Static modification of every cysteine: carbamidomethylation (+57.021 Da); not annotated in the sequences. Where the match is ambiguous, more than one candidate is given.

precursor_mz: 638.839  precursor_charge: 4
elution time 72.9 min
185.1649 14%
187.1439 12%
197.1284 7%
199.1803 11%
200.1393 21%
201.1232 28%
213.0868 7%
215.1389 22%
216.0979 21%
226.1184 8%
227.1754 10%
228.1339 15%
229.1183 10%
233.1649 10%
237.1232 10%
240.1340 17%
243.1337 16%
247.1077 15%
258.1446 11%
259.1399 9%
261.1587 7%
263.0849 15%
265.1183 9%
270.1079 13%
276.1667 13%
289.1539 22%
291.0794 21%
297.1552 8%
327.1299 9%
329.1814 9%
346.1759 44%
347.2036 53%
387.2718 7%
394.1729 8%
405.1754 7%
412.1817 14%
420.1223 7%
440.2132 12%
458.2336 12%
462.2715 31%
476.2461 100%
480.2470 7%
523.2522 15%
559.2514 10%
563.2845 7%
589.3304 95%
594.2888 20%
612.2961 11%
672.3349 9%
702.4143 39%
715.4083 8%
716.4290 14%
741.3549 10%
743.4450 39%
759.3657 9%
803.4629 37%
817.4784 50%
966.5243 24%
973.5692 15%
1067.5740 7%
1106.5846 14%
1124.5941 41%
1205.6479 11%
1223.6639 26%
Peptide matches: {"SIDGPAAFIETNIVGTYTLLEATR": "99%"}
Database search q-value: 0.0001
Taxon: Aliivibrio salmonicida
Neutral mass: 2551.327 Da
Explained peaks:
y4+	476.2461
y5+	589.3304
y3+	347.2036
y10+	1124.5941
y6+	702.4143
y7+	803.4629
b2+	201.1232
y11+	1223.6639
y8+	966.5243
int TL	215.1389
int NI-CO	200.1393
int TN	216.0979
b7-H2O+	594.2888
int PAA	240.1340
int IE	243.1337
int TY-H2O	247.1077
int NI	228.1339
b6-H2O+	523.2522
y10-H2O+	1106.5846
y2+	276.1667
int DGP	270.1079
int TL-CO	187.1439
y4-H2O+	458.2336
y11-H2O+	1205.6479
b7+	612.2961
int LL-CO	199.1803
int VGT	258.1446
int ID	229.1183
int TY-CO	237.1232
int FI-CO	233.1649
int LL	227.1754
b8-H2O+	741.3549
y2-NH3+	259.1399
int TY	265.1183
b8+	759.3657
int TNI	329.1814
int GPA	226.1184
int GPAA	297.1552
int FI	261.1587
y9+	1067.5740
int TL-H2O	197.1284

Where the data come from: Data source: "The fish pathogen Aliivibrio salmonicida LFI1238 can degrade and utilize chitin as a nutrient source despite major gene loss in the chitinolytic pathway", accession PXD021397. The sample comes from Aliivibrio salmonicida LFI1238. Experimental condition: strain: LFI1238; medium: minimal medium with 1% beta-chitin as sole carbon source; time: mid-exponential phase. Proteolysis was carried out with trypsin. Tandem mass spectra were obtained on Q Exactive by means of HCD fragmentation.